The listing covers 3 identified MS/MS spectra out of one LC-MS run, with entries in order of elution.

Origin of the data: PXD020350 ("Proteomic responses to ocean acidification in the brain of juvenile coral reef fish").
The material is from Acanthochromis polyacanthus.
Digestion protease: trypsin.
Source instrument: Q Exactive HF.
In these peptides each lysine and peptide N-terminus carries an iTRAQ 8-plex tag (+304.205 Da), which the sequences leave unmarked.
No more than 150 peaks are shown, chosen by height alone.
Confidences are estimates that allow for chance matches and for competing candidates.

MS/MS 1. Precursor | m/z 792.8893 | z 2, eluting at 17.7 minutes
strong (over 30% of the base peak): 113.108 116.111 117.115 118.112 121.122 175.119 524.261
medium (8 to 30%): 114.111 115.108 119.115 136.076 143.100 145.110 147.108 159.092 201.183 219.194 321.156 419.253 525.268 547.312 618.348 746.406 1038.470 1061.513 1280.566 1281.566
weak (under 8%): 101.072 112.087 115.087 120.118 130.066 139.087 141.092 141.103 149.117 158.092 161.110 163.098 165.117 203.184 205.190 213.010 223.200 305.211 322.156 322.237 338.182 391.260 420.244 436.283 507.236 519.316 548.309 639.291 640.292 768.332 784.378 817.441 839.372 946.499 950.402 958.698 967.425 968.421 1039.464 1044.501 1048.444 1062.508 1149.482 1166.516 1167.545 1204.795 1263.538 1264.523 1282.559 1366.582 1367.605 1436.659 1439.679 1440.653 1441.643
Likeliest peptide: NQAQAEDWYR
Match confidence: confident
Also possible: nothing close
Modifications: only the fixed ones; Neutral mass: 1583.764 Da
Labelled peaks: 101.072 immonium Q, 112.087 immonium R-NH3, 113.108 reporter ion, 114.111 reporter ion, 115.108 reporter ion, 116.111 reporter ion, 117.115 reporter ion, 118.112 reporter ion, 119.115 reporter ion, 120.118 reporter ion, 121.122 reporter ion, 136.076 immonium Y, 158.092 y1-NH3, 159.092 immonium W, 175.119 y1, 305.211 intact tag, 321.156 y2-NH3, 322.156 y2-NH3 isotope, 338.182 y2, 391.260 a1, 419.253 b1, 507.236 y3-NH3, 519.316 a2, 524.261 y3, 525.268 y3 isotope, 547.312 b2, 618.348 b3, 639.291 y4, 640.292 y4 isotope, 746.406 b4, 768.332 y5, 784.378 precursor-NH3++, 817.441 b5, 839.372 y6, 946.499 b6, 950.402 y7-NH3, 967.425 y7, 968.421 y7 isotope, 1038.470 y8, 1044.501 b7-NH3, 1061.513 b7, 1062.508 b7 isotope, 1149.482 y9-NH3, 1166.516 y9

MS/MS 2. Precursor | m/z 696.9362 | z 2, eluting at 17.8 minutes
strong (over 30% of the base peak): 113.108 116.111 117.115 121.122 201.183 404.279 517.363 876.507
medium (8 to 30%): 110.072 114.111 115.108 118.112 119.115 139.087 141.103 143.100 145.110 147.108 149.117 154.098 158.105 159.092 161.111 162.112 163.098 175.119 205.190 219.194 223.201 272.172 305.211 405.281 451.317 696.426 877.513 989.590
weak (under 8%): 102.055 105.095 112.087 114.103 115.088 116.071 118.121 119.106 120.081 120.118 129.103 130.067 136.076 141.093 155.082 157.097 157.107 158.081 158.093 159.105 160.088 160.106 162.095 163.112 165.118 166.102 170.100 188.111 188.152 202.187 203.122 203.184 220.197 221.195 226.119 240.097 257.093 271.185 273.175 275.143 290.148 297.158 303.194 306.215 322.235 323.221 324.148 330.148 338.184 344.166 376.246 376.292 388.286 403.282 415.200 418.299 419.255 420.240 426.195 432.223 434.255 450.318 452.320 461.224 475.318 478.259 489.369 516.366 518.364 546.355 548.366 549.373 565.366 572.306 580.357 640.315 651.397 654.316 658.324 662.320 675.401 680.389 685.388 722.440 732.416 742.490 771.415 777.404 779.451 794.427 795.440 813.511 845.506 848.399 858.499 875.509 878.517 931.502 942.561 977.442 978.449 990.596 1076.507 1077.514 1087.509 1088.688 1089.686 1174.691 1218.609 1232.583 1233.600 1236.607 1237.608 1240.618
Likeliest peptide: VIPGAAEK
Match confidence: confident
Also possible: nothing close
Modifications: only the fixed ones; Neutral mass: 1391.858 Da
Labelled peaks: 102.055 immonium E, 113.108 reporter ion, 114.103 reporter ion, 114.111 reporter ion, 115.108 reporter ion, 116.111 reporter ion, 117.115 reporter ion, 118.112 reporter ion, 118.121 reporter ion, 119.106 reporter ion, 119.115 reporter ion, 120.118 reporter ion, 121.122 reporter ion, 226.119 PGA internal, 305.211 intact tag, 306.215 intact tag isotope, 404.279 b1, 405.281 b1 isotope, 426.195 PGAAE internal, 451.317 y1, 452.320 y1 isotope, 489.369 a2, 517.363 b2, 518.364 b2 isotope, 580.357 y2, 651.397 y3, 722.440 y4, 779.451 y5, 813.511 b6, 858.499 y6-H2O, 876.507 y6, 877.513 y6 isotope, 878.517 y6 2nd isotope, 942.561 b7, 989.590 y7, 990.596 y7 isotope

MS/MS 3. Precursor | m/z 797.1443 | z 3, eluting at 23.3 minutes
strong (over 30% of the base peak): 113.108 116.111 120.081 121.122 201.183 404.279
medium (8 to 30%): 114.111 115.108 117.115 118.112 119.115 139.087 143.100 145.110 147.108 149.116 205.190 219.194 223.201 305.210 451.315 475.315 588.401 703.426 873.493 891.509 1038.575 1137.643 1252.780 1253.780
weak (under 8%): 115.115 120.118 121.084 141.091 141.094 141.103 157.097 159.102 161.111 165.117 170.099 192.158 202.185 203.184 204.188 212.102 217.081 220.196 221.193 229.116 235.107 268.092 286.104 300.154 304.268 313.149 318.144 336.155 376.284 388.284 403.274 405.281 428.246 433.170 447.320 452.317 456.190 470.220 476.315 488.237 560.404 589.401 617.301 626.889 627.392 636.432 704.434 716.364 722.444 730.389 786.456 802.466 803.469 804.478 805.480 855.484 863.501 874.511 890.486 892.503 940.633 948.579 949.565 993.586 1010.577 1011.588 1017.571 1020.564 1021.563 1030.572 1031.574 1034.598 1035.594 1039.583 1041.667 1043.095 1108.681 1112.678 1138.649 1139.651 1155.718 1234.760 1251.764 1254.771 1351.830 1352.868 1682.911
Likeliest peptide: VALDTSFVPNTGKK
Match confidence: confident
Also possible: nothing close
Modifications: only the fixed ones; Neutral mass: 2388.411 Da
Labelled peaks: 113.108 reporter ion, 114.111 reporter ion, 115.108 reporter ion, 115.115 reporter ion, 116.111 reporter ion, 117.115 reporter ion, 118.112 reporter ion, 119.115 reporter ion, 120.118 reporter ion, 121.122 reporter ion, 300.154 ALD internal, 305.210 intact tag, 313.149 PNT internal, 318.144 TSF-H2O internal, 336.155 TSF internal, 376.284 a1, 404.279 b1, 405.281 b1 isotope, 447.320 a2, 451.315 y1, 452.317 y1 isotope, 475.315 b2, 476.315 b2 isotope, 560.404 a3, 588.401 b3, 589.401 b3 isotope, 626.889 y6++, 627.392 y6++ isotope, 703.426 b4, 704.434 b4 isotope, 786.456 b5-H2O, 802.466 PNTGK internal, 803.469 PNTGK internal isotope, 804.478 b5, 805.480 b5 isotope, 873.493 b6-H2O, 891.509 b6, 940.633 y3, 993.586 y13++, 1010.577 a7, 1011.588 a7 isotope, 1020.564 b7-H2O, 1021.563 b7-H2O isotope, 1038.575 b7, 1039.583 b7 isotope, 1041.667 y4, 1137.643 b8, 1138.649 b8 isotope, 1139.651 b8 2nd isotope, 1155.718 y5, 1234.760 y6-H2O, 1252.780 y6, 1253.780 y6 isotope, 1351.830 y7